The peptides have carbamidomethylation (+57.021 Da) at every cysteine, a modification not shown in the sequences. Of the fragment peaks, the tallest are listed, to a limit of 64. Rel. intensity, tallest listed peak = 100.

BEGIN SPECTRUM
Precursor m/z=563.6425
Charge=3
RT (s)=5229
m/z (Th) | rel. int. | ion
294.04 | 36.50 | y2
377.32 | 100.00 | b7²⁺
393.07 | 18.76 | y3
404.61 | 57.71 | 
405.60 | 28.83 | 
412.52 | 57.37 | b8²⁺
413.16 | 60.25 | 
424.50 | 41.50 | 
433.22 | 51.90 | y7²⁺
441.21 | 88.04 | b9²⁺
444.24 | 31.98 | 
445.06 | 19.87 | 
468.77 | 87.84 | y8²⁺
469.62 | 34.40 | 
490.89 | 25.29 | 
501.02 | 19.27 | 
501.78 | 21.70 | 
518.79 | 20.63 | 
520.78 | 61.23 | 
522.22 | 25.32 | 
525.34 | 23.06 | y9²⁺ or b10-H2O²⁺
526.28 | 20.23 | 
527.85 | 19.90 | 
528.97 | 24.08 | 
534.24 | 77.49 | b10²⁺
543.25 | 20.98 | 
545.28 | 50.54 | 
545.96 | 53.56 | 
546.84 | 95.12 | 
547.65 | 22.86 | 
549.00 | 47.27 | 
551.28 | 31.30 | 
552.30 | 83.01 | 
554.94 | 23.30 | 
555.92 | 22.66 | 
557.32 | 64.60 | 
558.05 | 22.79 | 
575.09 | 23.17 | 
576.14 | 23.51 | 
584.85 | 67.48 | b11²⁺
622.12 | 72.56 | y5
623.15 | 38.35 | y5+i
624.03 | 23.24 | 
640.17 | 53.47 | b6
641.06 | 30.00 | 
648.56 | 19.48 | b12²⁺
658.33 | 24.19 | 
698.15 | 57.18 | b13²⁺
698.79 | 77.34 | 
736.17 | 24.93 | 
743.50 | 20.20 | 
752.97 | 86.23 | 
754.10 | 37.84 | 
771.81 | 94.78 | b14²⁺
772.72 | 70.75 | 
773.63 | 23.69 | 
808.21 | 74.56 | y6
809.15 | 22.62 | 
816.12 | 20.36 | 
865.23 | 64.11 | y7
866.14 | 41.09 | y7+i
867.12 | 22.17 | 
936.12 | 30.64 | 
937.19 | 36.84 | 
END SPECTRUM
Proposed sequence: ANINNLLAGWTQVFK
Conf.: 99%
Alternatives: none found
Formula: C78H121N21O21; Calculated mass: 1687.9046 Da; Precursor mass error: +0.6 ppm; Share of listed intensity explained: 41%; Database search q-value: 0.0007; Measured neutral mass: 1687.906 Da

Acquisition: Cleaved with trypsin. Tandem mass spectra were obtained by CID. Expect fragment mass errors of up to 0.5 m/z.